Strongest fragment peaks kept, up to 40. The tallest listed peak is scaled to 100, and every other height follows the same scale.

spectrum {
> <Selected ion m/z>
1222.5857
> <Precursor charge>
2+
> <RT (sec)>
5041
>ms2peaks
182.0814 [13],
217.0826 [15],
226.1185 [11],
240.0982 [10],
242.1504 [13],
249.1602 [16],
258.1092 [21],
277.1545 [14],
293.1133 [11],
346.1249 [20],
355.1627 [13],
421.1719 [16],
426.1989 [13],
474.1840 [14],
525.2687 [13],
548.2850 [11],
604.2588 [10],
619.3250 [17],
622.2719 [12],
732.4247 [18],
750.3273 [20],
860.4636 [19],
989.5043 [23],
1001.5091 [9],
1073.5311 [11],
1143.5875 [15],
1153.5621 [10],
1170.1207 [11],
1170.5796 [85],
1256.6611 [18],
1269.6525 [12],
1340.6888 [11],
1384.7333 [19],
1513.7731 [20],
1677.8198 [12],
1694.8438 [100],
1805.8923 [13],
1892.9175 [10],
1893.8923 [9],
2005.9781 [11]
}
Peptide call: LYSEEQPQEAVPHLEAALQEY (prob. 0.99)
Modified residues: none
Molecular formula: C109H162N26O38
Mass error: +1.0 ppm
Share of listed intensity explained: 78%
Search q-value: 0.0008
From protein: Prolyl 3-hydroxylase 1 (P3H1, Q32P28)
Location: 215-235
Residues the ladder does not order: L1-Y2, S3-E5, P7-E9, H13-A17, Q19-E20
Peaks accounted for: y1 = 182.0814, internal SE = 217.0826, internal QP = 226.1185, internal EQ-H2O = 240.0982, internal LQ = 242.1504, a2 = 249.1602, internal EQ = 258.1092, b2 = 277.1545, y2-H2O = 293.1133, internal SEE = 346.1249, internal EQP = 355.1627, y3-H2O = 421.1719, internal PQEA = 426.1989, internal SEEQ = 474.1840, internal PQEAV = 525.2687, internal PHLEA = 548.2850, b5-H2O = 604.2588, internal PHLEAA = 619.3250, b5 = 622.2719, b6 = 750.3273, y9 = 1073.5311, y10-NH3 = 1153.5621, y10 = 1170.5796, y11 = 1269.6525, y12 = 1340.6888, y15-NH3 = 1677.8198, y15 = 1694.8438, y16-NH3 = 1805.8923, b17 = 1892.9175, b18 = 2005.9781

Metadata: The sample was prepared from Homo sapiens. The sample: material: cells; extract: anti-Flag immunoprecipitation. Proteolysis: trypsin. Note that the data were acquired on Q Exactive HF with HCD fragmentation.